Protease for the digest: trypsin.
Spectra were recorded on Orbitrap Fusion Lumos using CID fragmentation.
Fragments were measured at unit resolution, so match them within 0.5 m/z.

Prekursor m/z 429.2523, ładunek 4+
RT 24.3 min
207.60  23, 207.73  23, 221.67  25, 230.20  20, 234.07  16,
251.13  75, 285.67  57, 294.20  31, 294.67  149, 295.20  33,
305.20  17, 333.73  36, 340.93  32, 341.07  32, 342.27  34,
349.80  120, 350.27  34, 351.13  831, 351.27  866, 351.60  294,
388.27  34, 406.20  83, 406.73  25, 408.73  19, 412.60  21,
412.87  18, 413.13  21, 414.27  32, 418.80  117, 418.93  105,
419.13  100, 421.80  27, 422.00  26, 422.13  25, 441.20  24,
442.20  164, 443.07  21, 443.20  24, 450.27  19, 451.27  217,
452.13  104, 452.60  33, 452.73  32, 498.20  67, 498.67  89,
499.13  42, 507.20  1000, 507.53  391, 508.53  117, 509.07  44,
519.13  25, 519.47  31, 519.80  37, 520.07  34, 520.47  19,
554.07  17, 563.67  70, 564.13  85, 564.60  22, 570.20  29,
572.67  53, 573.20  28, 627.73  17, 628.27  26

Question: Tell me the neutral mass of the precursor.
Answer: 1712.980 Da, from (m/z − 1.00728) × 4.

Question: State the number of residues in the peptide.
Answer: 9 amino acid residues.

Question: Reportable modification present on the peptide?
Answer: Yes, a TMTpro tag on the N-terminus and a TMTpro tag on K9.

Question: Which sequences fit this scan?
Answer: (+304.21)-HQQLSDLHK(+304.21) [confident, 99%]

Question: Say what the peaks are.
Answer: 507.20 (b6 2+) | 351.27 (y3 2+) | 451.27 (y1) | 442.20 (b1) | 294.67 (y2 2+) | 349.80 (b3 2+) | 564.13 (b7 2+ or y7-H2O 2+) | 406.20 (b4 2+) | 443.07 (b1 M+1)

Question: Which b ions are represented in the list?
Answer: b1, b3, b4 and b6.

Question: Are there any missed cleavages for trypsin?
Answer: Missed cleavages: none.

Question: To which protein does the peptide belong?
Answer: RNA-binding protein 5 (RBM5, P52756), residues 665 to 673 (shared; other genes: 1).